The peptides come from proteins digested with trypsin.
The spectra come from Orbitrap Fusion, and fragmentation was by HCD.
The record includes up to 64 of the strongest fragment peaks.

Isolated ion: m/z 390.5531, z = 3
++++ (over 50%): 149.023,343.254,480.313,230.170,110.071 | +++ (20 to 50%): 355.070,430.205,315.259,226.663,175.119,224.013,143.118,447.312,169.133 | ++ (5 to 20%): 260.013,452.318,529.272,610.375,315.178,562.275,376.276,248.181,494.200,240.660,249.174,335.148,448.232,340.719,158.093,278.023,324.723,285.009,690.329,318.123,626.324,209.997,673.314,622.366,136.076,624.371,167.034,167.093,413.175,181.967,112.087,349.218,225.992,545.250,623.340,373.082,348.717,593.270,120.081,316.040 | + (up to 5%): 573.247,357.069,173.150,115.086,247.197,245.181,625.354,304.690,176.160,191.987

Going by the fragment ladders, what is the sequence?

Taking the precursor at m/z 390.5531 with its charge of 3+, we get a neutral mass of 1168.637 Da.

y ions in order from the C-terminus, measured from water plus a proton (19.018):
y1 175.119: +156.101 = R
y2 335.148: +160.029 = C(+57.02)
y3 448.232: +113.084 = L/I
y4 562.275: +114.043 = N
y5 690.329: +128.054 = Q
End of the y ladder to MH+: 479.32 = a gap consistent with H + L/I, after taking off the terminal +229.16

b-ion ladder, read starting at the N-terminus, from a single proton (1.007):
b1 343.254: +342.247 = L/I with the terminal +229.16
b2 480.313: +137.059 = H

The match is the peptide (+229.16)-LHQNLC(+57.02)R. Its calculated mass is 1168.634 Da. Note that the steps do not separate L from I.

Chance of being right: 0.99
Identified fragments: 343.254 [b1], 480.313 [b2], 230.170 [intact tag], 110.071 [immonium H], 315.259 [a1], 175.119 [y1], 452.318 [a2], 562.275 [y4], 240.660 [b2++], 335.148 [y2], 448.232 [y3], 158.093 [y1-NH3], 690.329 [y5], 318.123 [y2-NH3], 673.314 [y5-NH3], 112.087 [immonium R-NH3], 545.250 [y4-NH3], 304.690 [b3++]